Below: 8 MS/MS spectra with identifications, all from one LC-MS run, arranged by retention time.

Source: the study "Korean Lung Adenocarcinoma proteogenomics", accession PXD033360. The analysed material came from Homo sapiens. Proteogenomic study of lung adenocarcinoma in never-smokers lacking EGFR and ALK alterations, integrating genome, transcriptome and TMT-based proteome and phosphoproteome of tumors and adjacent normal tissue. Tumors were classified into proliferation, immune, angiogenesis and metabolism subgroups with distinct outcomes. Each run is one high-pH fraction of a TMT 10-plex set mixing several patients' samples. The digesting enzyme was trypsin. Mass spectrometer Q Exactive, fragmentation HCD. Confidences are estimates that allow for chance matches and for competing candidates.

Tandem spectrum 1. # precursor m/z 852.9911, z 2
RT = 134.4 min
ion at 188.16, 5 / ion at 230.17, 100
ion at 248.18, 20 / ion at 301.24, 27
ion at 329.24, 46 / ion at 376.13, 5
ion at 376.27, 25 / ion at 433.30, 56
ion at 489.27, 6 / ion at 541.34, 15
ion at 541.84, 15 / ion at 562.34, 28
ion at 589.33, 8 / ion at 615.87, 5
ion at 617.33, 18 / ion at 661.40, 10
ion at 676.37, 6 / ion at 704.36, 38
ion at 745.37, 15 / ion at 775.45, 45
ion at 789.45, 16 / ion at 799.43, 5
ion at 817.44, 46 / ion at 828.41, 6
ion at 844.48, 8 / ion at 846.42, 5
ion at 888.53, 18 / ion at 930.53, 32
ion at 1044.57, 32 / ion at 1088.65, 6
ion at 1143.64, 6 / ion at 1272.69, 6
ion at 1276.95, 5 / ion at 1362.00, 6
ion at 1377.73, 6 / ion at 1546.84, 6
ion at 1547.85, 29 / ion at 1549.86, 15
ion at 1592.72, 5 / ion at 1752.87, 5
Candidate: [TMT6plex]-VC[Carbamidomethyl]QSLINVEGK[TMT6plex]
Confidence: 99%
Marked peaks:
| m/z | ion |
|---|---|
| 230.17 | cleaved tag |
| 301.24 | a1 |
| 329.24 | b1 |
| 376.13 | C[Carbamidomethyl]QS internal |
| 376.27 | y1 |
| 433.30 | y2 |
| 489.27 | b2 |
| 562.34 | y3 |
| 589.33 | a3 |
| 617.33 | b3 |
| 661.40 | y4 |
| 676.37 | a4 |
| 704.36 | b4 |
| 775.45 | y5 |
| 789.45 | a5 |
| 799.43 | b5-H2O |
| 817.44 | b5 |
| 844.48 | precursor-NH3(2+) |
| 888.53 | y6 |
| 930.53 | b6 |
| 1044.57 | b7 |
| 1088.65 | y8 |
| 1143.64 | b8 |
| 1272.69 | b9 |

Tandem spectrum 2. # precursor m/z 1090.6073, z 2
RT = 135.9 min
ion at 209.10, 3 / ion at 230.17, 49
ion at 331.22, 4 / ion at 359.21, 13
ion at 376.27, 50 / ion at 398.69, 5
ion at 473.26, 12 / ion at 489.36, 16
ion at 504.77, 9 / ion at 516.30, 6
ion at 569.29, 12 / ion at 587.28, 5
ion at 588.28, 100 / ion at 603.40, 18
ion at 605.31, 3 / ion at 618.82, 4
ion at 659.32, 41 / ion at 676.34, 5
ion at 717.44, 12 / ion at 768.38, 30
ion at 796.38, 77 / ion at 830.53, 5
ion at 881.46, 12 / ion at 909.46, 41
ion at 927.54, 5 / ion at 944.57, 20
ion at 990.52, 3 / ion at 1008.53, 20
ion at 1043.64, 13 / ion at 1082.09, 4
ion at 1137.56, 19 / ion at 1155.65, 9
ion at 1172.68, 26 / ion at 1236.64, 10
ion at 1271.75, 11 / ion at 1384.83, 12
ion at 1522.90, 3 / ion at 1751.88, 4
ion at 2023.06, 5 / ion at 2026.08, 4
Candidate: [TMT6plex]-ENDAHLVEVNLNNIK[TMT6plex]
Confidence: 99%
Marked peaks:
| m/z | ion |
|---|---|
| 209.10 | AH internal |
| 230.17 | cleaved tag |
| 331.22 | a1 |
| 359.21 | b1 |
| 376.27 | y1 |
| 473.26 | b2 |
| 489.36 | y2 |
| 504.77 | b7(2+) |
| 569.29 | b8(2+) |
| 588.28 | b3 |
| 603.40 | y3 |
| 618.82 | b9(2+) |
| 659.32 | b4 |
| 717.44 | y4 |
| 768.38 | a5 |
| 796.38 | b5 |
| 830.53 | y5 |
| 881.46 | a6 |
| 909.46 | b6 |
| 927.54 | y6-NH3 |
| 944.57 | y6 |
| 990.52 | b7-H2O |
| 1008.53 | b7 |
| 1043.64 | y7 |
| 1082.09 | precursor-NH3(2+) |
| 1137.56 | b8 |
| 1155.65 | y8-NH3 |
| 1172.68 | y8 |
| 1236.64 | b9 |
| 1271.75 | y9 |
| 1384.83 | y10 |

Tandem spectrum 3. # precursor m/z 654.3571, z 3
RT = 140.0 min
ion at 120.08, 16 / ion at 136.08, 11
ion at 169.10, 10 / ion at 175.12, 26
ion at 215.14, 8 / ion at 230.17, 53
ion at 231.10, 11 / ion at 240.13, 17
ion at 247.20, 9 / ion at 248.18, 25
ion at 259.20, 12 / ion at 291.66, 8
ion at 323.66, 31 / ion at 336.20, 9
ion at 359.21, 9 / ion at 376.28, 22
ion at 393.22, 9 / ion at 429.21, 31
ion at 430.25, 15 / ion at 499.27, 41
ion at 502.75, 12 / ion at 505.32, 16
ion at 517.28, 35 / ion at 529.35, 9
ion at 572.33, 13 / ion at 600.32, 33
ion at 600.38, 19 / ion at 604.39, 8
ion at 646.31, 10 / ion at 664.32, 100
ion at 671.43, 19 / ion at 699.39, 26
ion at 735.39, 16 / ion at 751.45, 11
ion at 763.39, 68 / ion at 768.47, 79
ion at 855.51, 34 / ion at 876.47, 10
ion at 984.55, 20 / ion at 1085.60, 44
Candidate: [TMT6plex]-EASM[Oxidation]VITESPAALQLR
Confidence: 99%
Marked peaks:
| m/z | ion |
|---|---|
| 169.10 | PA internal |
| 175.12 | y1 |
| 215.14 | IT internal |
| 230.17 | cleaved tag |
| 231.10 | TE internal |
| 240.13 | PAA internal |
| 359.21 | b1 |
| 430.25 | b2 |
| 499.27 | b3-H2O |
| 517.28 | b3 |
| 529.35 | y4 |
| 600.32 | b4-CH4SO |
| 600.38 | y5 |
| 646.31 | b4-H2O |
| 664.32 | b4 |
| 671.43 | y6 |
| 699.39 | b5-CH4SO |
| 735.39 | a5 |
| 751.45 | y7-NH3 |
| 763.39 | b5 |
| 768.47 | y7 |
| 855.51 | y8 |
| 876.47 | b6 |
| 984.55 | y9 |
| 1085.60 | y10 |

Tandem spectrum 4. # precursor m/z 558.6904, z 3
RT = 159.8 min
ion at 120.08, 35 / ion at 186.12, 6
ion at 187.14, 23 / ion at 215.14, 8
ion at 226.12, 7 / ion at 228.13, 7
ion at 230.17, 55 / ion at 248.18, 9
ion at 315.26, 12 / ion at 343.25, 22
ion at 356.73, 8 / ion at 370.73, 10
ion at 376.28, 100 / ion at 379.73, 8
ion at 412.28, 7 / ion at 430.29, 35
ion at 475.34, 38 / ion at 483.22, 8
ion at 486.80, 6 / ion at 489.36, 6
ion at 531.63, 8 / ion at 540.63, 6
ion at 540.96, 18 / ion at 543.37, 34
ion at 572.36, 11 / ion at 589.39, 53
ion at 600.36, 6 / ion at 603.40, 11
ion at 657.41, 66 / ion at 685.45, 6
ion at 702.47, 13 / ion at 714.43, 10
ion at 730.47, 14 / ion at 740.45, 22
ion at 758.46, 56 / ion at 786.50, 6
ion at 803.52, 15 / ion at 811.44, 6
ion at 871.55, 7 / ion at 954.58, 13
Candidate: [TMT6plex]-ISLNTLTLNVK[TMT6plex]
Confidence: 99%
Marked peaks:
| m/z | ion |
|---|---|
| 187.14 | TL-CO internal |
| 215.14 | TL internal |
| 228.13 | LN internal |
| 230.17 | cleaved tag |
| 315.26 | a1 |
| 343.25 | b1 |
| 376.28 | y1 |
| 412.28 | b2-H2O |
| 430.29 | b2 |
| 475.34 | y2 |
| 543.37 | b3 |
| 572.36 | y3-NH3 |
| 589.39 | y3 |
| 657.41 | b4 |
| 685.45 | y4-NH3 |
| 702.47 | y4 |
| 730.47 | a5 |
| 740.45 | b5-H2O |
| 758.46 | b5 |
| 786.50 | y5-NH3 |
| 803.52 | y5 |
| 871.55 | b6 |
| 954.58 | b7-H2O |

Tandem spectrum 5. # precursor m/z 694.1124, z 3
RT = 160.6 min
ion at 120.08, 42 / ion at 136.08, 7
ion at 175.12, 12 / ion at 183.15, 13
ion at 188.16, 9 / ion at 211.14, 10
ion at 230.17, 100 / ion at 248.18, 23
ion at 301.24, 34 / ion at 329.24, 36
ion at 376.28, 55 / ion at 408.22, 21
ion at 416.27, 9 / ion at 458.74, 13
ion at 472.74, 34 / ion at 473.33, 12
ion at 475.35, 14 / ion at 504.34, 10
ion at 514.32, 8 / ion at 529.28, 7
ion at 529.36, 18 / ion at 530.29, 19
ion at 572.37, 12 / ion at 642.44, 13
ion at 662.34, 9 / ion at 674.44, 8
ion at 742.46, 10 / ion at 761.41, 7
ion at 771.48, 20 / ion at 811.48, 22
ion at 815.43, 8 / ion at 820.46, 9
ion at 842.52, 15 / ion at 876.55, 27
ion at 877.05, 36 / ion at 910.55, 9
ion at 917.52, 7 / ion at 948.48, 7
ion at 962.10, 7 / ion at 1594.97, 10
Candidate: [TMT6plex]-VPLLAVDRLSLAVQK[TMT6plex]
Confidence: 90%
Marked peaks:
| m/z | ion |
|---|---|
| 230.17 | cleaved tag |
| 301.24 | a1 |
| 329.24 | b1 |
| 376.28 | y1 |
| 504.34 | y2 |
| 572.37 | y8(2+) |
| 674.44 | y4 |
| 771.48 | y12(2+) |
| 876.55 | y14(2+) |
| 877.05 | y14(2+) M+1 |

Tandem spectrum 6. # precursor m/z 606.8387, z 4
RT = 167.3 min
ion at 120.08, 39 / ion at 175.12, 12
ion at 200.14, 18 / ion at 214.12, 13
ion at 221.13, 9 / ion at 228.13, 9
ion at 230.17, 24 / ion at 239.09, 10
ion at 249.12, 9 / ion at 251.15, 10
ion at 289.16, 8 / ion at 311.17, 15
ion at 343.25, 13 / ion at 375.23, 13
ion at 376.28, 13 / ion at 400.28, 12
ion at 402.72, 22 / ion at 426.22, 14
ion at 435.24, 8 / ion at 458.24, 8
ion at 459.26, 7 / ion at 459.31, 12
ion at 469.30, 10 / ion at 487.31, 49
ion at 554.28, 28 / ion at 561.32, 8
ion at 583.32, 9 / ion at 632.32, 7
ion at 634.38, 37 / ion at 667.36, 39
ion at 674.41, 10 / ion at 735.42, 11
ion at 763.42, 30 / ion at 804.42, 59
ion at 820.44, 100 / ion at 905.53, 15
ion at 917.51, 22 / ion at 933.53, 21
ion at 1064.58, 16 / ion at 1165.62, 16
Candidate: [TMT6plex]-LGSFEGLVNLTFIHLQHNR
Confidence: 99%
Marked peaks:
| m/z | ion |
|---|---|
| 120.08 | imm F |
| 175.12 | y1 |
| 200.14 | NL-CO internal |
| 214.12 | VN internal |
| 221.13 | TF-CO internal |
| 228.13 | NL internal |
| 230.17 | cleaved tag |
| 249.12 | TF internal |
| 251.15 | IH internal |
| 289.16 | y2 |
| 343.25 | b1 |
| 400.28 | b2 |
| 402.72 | y6(2+) |
| 426.22 | y3 |
| 459.26 | y7(2+) |
| 459.31 | a3 |
| 469.30 | b3-H2O |
| 487.31 | b3 |
| 554.28 | y4 |
| 583.32 | y9(2+) |
| 634.38 | b4 |
| 667.36 | y5 |
| 735.42 | a5 |
| 763.42 | b5 |
| 804.42 | y6 |
| 820.44 | b6 |
| 905.53 | a7 |
| 917.51 | y7 |
| 933.53 | b7 |
| 1064.58 | y8 |
| 1165.62 | y9 |

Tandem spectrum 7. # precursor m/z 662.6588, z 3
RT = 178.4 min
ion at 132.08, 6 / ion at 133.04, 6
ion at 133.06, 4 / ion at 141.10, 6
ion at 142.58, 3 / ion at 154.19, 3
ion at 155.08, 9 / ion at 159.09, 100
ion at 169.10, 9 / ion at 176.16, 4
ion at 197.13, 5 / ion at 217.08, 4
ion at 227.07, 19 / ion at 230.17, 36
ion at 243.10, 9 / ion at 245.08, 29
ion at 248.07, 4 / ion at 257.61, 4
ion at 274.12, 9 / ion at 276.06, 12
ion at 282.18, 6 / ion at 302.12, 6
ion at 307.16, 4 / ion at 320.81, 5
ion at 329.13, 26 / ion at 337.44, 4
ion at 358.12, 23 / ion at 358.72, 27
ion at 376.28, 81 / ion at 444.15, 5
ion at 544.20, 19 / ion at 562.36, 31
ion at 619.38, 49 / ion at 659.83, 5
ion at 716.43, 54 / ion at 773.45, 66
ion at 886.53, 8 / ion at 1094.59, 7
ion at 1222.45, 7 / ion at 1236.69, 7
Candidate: [Acetyl]-AEDWLDC[Carbamidomethyl]PALGPGWK[TMT6plex]
Confidence: 99%
Marked peaks:
| m/z | ion |
|---|---|
| 133.04 | imm C(cam) |
| 141.10 | PA-CO internal |
| 155.08 | GP internal |
| 159.09 | imm W |
| 169.10 | PA internal |
| 217.08 | ED-CO internal |
| 227.07 | ED-H2O internal |
| 230.17 | cleaved tag |
| 243.10 | b2 |
| 245.08 | ED internal |
| 248.07 | DC[Carbamidomethyl]-CO internal |
| 274.12 | DW-CO internal |
| 276.06 | DC[Carbamidomethyl] internal |
| 282.18 | PAL internal |
| 302.12 | DW internal |
| 329.13 | C[Carbamidomethyl]PA internal |
| 358.12 | b3 |
| 358.72 | y4(2+) |
| 376.28 | y1 |
| 444.15 | DC[Carbamidomethyl]PA internal |
| 544.20 | b4 |
| 562.36 | y2 |
| 619.38 | y3 |
| 716.43 | y4 |
| 773.45 | y5 |
| 886.53 | y6 |

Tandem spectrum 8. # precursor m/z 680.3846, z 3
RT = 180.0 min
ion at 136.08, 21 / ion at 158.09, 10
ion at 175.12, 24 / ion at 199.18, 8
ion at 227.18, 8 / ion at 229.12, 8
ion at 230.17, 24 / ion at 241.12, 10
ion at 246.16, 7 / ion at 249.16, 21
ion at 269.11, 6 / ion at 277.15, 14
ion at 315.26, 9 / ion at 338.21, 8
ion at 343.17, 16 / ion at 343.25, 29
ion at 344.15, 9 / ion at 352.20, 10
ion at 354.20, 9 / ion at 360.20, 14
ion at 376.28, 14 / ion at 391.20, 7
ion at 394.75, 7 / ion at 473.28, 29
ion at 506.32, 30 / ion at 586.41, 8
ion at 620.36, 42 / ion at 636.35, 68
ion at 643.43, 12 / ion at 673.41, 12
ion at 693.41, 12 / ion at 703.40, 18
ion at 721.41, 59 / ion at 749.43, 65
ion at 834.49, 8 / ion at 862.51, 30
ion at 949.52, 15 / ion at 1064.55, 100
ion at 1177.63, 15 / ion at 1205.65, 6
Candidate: [TMT6plex]-LYNTLDDLLLYINAR
Confidence: 99%
Marked peaks:
| m/z | ion |
|---|---|
| 136.08 | imm Y |
| 158.09 | y1-NH3 |
| 175.12 | y1 |
| 199.18 | LL-CO internal |
| 227.18 | LL internal |
| 229.12 | LD internal |
| 230.17 | cleaved tag |
| 246.16 | y2 |
| 249.16 | LY-CO internal |
| 277.15 | LY internal |
| 315.26 | a1 |
| 343.17 | y3-NH3 |
| 343.25 | b1 |
| 344.15 | LDD internal |
| 360.20 | y3 |
| 391.20 | YIN internal |
| 473.28 | y4 |
| 506.32 | b2 |
| 620.36 | b3 |
| 636.35 | y5 |
| 693.41 | a4 |
| 703.40 | b4-H2O |
| 721.41 | b4 |
| 749.43 | y6 |
| 834.49 | b5 |
| 862.51 | y7 |
| 949.52 | b6 |
| 1064.55 | b7 |
| 1177.63 | b8 |
| 1205.65 | y10 |